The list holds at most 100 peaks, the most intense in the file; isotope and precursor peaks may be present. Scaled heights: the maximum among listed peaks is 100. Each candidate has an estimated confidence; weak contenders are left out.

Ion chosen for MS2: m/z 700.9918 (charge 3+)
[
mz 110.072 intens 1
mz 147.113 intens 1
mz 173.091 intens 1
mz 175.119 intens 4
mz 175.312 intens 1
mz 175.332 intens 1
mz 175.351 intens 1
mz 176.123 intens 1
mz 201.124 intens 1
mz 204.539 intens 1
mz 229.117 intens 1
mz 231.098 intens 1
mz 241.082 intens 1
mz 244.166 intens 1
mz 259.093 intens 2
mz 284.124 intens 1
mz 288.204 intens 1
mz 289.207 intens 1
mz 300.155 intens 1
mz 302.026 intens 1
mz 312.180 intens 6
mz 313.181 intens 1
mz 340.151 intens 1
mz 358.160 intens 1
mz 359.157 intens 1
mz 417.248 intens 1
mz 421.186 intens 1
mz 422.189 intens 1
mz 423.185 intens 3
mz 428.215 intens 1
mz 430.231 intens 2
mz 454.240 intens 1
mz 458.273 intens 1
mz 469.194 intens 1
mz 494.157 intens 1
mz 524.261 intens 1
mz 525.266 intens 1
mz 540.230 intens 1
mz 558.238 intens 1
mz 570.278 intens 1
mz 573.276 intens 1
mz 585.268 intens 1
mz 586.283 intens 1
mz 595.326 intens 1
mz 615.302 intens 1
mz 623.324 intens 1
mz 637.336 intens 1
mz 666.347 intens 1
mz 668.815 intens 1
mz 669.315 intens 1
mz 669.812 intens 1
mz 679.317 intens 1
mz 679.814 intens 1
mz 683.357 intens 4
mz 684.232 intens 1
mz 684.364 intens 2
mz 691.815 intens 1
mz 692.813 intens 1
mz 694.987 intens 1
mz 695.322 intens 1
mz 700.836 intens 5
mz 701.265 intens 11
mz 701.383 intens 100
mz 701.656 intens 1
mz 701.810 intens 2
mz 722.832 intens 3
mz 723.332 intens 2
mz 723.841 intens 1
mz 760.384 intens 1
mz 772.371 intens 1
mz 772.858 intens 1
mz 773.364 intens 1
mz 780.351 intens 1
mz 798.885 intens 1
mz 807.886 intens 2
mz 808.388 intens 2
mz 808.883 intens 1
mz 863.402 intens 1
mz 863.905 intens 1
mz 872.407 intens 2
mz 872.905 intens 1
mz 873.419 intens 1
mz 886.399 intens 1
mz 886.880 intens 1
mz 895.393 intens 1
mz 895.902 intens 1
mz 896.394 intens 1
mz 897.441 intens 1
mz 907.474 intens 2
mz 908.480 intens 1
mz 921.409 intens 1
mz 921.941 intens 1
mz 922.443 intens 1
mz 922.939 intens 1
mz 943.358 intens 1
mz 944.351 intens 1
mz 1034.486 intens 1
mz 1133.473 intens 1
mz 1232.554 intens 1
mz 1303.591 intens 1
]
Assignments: y1 +R (175.12) | y2 +H (312.18) | y4 +PD (524.26) | y5 +V (623.32) | y6 +H (760.38) | y7 +H (897.44) | y9++ +HH (586.28) | y11++ +GE (679.32) | y12++ +S (722.83) | y13++ +V (772.37) | y14++ +A (807.89) | y15++ +E (872.41) | y16++ +V (921.94) | b2 +EE (259.09) | b3 +V (358.16) | b5 +EA (558.24) | b16++ (895.39) | y14-H2O++ (798.89) | y15-H2O++ (863.40) | b2-H2O (241.08) | b3-H2O (340.15) | b4-H2O (469.19) | b5-H2O (540.23) | b14-H2O++ (780.35) | b16-H2O++ (886.40) | a2 (231.10) | precursor-H2O+++ (694.99) | int(EV-CO) (201.12) | int(EV) (229.12) | int(VEA) (300.16) | immonium H (110.07) | y2 isotope (313.18) | y4 isotope (525.27) | y11++ isotope (679.81) | precursor-H2O+++ isotope (695.32) | y12++ isotope (723.33) | y14++ isotope (808.39) | y14++ 2nd isotope (808.88) | y15-H2O++ isotope (863.91) | y15++ isotope (872.91) | b16++ isotope (895.90) | y16++ isotope (922.44) | y16++ 2nd isotope (922.94)
Best match: EEVEAVSGEHHHHVPDHR
How sure: 99%
Formula: C88H129N31O30 | Mass error: +0.7 ppm | Intensity explained: 22% | Cleavages seen: 13 of 17 | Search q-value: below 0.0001

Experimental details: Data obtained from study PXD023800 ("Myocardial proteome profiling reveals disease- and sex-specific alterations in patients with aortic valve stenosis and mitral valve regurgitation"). The sample was taken from Homo sapiens. The digesting enzyme was trypsin. Fragmentation was carried out by HCD.